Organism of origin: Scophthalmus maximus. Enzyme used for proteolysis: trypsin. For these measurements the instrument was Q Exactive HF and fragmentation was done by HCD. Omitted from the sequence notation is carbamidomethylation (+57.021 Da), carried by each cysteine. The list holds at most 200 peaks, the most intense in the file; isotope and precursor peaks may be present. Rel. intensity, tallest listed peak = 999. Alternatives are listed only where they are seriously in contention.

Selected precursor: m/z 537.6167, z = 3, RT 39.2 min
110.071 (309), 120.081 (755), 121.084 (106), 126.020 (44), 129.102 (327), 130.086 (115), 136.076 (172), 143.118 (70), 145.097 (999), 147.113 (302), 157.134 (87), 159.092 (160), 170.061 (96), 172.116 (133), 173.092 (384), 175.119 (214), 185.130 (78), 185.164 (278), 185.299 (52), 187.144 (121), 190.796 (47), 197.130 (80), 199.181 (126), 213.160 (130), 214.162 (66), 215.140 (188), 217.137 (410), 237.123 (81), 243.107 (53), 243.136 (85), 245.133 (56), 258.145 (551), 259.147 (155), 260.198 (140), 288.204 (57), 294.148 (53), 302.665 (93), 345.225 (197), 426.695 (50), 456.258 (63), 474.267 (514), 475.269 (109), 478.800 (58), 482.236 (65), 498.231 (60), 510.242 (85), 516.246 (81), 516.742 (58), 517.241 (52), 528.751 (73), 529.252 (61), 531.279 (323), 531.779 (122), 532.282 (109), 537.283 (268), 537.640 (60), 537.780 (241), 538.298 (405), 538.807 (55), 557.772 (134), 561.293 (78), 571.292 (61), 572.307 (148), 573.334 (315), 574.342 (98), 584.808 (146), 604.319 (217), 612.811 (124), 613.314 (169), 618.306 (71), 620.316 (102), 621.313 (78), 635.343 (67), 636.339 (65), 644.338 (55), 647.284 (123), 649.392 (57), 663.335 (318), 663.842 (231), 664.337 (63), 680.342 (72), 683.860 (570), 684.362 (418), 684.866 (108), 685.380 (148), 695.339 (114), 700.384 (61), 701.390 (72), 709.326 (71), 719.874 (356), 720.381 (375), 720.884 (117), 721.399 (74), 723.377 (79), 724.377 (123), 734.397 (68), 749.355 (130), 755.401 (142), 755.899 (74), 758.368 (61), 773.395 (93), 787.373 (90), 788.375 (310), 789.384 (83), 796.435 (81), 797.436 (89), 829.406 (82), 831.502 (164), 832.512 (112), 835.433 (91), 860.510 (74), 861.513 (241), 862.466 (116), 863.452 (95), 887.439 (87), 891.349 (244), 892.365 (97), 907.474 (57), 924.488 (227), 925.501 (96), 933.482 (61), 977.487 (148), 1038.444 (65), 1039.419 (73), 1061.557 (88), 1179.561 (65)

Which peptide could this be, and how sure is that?
TAITYHQFNQFLK (very strong)

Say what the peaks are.
110.071 immonium H, 120.081 immonium F, 121.084 immonium F 13C, 129.102 y1-H2O, 130.086 y1-NH3, 136.076 immonium Y, 145.097 a2, 147.113 y1, 173.092 b2, 260.198 y2, 531.279 y8 2+, 531.779 y8 2+ 13C, 532.282 y8 2+ 13C2, 612.811 y9 2+, 613.314 y9 2+ 13C, 663.335 y10 2+, 663.842 y10 2+ 13C, 719.874 y11 2+, 720.381 y11 2+ 13C, 720.884 y11 2+ 13C2, 755.401 y12 2+, 755.899 y12 2+ 13C, 796.435 y6, 907.474 y7-NH3, 924.488 y7, 1061.557 y8